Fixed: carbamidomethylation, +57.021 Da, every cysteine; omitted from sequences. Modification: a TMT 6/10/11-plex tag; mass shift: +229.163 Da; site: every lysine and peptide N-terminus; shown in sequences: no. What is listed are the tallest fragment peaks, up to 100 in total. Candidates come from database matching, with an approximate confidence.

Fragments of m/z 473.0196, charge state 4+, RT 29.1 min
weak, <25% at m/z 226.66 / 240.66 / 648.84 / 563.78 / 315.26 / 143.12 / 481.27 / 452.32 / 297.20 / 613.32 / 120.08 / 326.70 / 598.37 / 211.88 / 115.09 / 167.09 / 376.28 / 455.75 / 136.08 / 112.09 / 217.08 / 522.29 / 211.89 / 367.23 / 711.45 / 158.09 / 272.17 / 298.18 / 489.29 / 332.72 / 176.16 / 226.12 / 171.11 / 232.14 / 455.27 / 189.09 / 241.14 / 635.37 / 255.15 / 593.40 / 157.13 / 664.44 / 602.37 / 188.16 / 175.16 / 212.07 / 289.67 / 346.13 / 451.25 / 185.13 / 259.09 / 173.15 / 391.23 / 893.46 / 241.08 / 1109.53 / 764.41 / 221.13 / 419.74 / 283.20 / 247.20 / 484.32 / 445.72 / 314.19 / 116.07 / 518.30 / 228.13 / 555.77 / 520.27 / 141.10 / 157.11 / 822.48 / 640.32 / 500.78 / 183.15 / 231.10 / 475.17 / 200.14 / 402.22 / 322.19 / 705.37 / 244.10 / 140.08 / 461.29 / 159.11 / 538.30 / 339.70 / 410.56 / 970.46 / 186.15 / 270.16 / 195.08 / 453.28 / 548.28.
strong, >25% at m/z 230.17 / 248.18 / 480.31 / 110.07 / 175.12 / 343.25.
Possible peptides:
- IHLAVSEEELAHRR | high, 99%
Molecular formula: C79[13C]4H138N25[15N]O24
Calculated mass: 1888.0482 Da
Intensity explained: 63%
Bonds covered: 11 of 13
Protein match: Dihydroxy-acid dehydratase (ilvD, Q31QL1)
Position in protein: 557-570
Observed mass: 1888.049 Da
Residues whose order the peaks leave open: A11-R13
Ion assignments:
mz,ion
175.12,y1 +R
270.16,y4^2+ +AHR
326.70,y5^2+ +L
391.23,y6^2+ +E
455.75,y7^2+ +E
520.27,y8^2+ +E
563.78,y9^2+ +S
613.32,y10^2+ +V
648.84,y11^2+ +A
705.37,y12^2+ +L
343.25,b1 +I
480.31,b2 +H
240.66,b2^2+
593.40,b3 +L
297.20,b3^2+
664.44,b4 +A
332.72,b4^2+
157.11,y1-H2O
158.09,y1-NH3
314.19,y2-NH3
451.25,y3-NH3
522.29,y4-NH3
635.37,y5-NH3
764.41,y6-NH3
893.46,y7-NH3
1109.53,y9-NH3
640.32,y11-NH3^2+
315.26,a1
452.32,a2
143.12,internal AV-CO
157.13,internal LA-CO
171.11,internal AV
185.13,internal LA
189.09,internal SE-CO
217.08,internal SE
231.10,internal EE-CO
241.08,internal EE-H2O
259.09,internal EE
322.19,internal HLA
346.13,internal SEE
475.17,internal SEEE
110.07,Imm-H
112.09,Imm-R-NH3
230.17,whole tag

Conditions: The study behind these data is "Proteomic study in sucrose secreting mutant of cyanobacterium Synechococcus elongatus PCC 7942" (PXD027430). The biological material was derived from Synechococcus elongatus PCC 7942 = FACHB-805. Sample conditions: strain: PCC 7942. The protease here was trypsin. Spectrometer: Q Exactive HF.